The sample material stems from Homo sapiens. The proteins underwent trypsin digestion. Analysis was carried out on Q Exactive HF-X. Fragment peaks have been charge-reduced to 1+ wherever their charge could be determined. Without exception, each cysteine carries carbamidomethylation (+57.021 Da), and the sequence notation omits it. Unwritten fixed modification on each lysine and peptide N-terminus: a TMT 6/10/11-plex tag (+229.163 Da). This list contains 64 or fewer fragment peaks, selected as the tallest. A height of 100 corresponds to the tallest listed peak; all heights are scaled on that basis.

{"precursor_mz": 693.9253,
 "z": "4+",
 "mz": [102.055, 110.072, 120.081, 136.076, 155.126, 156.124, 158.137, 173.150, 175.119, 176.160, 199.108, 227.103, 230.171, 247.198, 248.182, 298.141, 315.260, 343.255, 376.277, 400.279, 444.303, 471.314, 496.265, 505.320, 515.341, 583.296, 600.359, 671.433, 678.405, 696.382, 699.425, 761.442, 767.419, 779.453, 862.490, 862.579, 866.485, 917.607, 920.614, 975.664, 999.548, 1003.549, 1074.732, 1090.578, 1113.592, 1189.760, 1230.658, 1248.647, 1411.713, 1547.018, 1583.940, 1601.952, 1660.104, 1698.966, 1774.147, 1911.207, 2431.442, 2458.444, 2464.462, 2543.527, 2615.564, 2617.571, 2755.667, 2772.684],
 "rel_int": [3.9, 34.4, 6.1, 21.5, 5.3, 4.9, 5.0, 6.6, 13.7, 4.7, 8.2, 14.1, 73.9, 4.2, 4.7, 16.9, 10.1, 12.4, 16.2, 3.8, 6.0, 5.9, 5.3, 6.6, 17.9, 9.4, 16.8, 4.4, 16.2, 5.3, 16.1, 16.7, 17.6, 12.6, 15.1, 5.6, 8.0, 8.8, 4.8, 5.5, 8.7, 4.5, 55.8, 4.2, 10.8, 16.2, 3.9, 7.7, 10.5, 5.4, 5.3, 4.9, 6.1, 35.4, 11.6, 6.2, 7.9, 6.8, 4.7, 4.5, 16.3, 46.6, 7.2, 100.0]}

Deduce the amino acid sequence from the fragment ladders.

Precursor (4+) at m/z 693.9253: neutral mass 2771.672 Da.

y fragments, read from the C-terminus, starting with one water and one proton (19.018):
y1 376.277: +357.259 = K(+229.16)
y2 505.320: +129.043 = E
y3 862.579: +357.259 = K(+229.16)
y4 975.664: +113.085 = L/I
y5 1074.732: +99.068 = V
y6 1189.760: +115.028 = maybe D
y7 1547.018: +357.258 = K(+229.16)
y8 1660.104: +113.086 = L/I
y9 1774.147: +114.043 = N
y10 1911.207: +137.060 = H
Remainder from the last y ion to MH+: 861.47 = an open gap

b ladder, read from the N-terminal end, beginning with a proton (1.007):
b1 343.255: +342.248 = L/I with the terminal +229.16
b2 400.279: +57.024 = G
b3 471.314: +71.035 = A
b4 600.359: +129.045 = E
b5 699.425: +99.066 = V
b6 862.490: +163.065 = Y
b7 999.548: +137.058 = H
b8 1113.592: +114.044 = N
b10 1583.940: +470.348 = a gap that may be K(+229.16) + L/I (this step gives no order)
b11 1698.966: +115.026 = maybe D

Together the steps give LGAEVYHNLK[115.026 Da]VLKEK, with each open stretch written as its mass. Read L as L or I.

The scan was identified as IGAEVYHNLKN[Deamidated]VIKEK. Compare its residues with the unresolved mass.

- N[Deamidated]: calculated 115.027, observed 115.026
The peptide's calculated mass is 2771.672 Da.

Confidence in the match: 0.99
Interpreted peaks: 376.28 [y1], 505.32 [y2], 862.58 [y3], 975.66 [y4], 1074.73 [y5], 1189.76 [y6], 1547.02 [y7], 1660.10 [y8], 1774.15 [y9], 1911.21 [y10], 343.26 [b1], 400.28 [b2], 471.31 [b3], 600.36 [b4], 699.43 [b5], 862.49 [b6], 999.55 [b7], 1113.59 [b8], 1583.94 [b10], 1698.97 [b11], 315.26 [a1], 671.43 [a5], 2772.68 [parent], 102.06 [immonium E], 110.07 [immonium H], 136.08 [immonium Y], 230.17 [whole tag]